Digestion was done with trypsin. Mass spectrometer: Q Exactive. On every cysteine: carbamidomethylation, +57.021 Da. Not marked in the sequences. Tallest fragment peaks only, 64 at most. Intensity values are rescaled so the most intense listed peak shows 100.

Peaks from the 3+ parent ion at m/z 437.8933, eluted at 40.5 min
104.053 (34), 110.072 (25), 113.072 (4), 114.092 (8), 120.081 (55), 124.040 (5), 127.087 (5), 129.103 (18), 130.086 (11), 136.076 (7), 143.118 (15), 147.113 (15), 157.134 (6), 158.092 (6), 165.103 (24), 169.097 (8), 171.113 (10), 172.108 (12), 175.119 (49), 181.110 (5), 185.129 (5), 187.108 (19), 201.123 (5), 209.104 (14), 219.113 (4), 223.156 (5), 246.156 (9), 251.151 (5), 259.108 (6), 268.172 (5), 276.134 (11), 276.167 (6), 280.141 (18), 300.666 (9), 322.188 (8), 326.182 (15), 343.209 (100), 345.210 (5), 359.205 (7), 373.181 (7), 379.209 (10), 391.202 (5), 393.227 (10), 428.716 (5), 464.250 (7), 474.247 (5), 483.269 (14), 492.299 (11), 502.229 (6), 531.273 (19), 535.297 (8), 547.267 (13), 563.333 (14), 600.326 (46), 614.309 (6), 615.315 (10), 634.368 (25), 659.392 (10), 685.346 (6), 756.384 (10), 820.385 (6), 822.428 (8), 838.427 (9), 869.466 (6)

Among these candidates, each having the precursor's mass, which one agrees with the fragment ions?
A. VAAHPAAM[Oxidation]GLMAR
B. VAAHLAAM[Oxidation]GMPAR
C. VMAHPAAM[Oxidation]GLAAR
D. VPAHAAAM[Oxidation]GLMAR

Candidate B.

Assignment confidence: fairly high, 95%
Fragment matches: 175.119 = y1+ | 246.156 = y2+ | 343.209 = y3+ | 172.108 = y3++ | 474.247 = y4+ | 531.273 = y5+ | 820.385 = y8+ | 171.113 = b2+ | 379.209 = b4+ | 492.299 = b5+ | 563.333 = b6+ | 634.368 = b7+ | 391.202 = b8++ | 838.427 = b9+ | 158.092 = y1-NH3+ | 326.182 = y3-NH3+ | 614.309 = y6-CH4SO+ | 685.346 = y7-CH4SO+ | 756.384 = y8-CH4SO+ | 869.466 = y9-CH4SO+ | 143.118 = a2+ | 157.134 = int. LA-CO | 169.097 = int. PA | 181.110 = int. AH-CO | 185.129 = int. LA | 209.104 = int. AH | 223.156 = int. HL-CO | 251.151 = int. HL | 280.141 = int. AAH | 322.188 = int. AHL | 393.227 = int. AAHL | 104.053 = immonium M | 110.072 = immonium H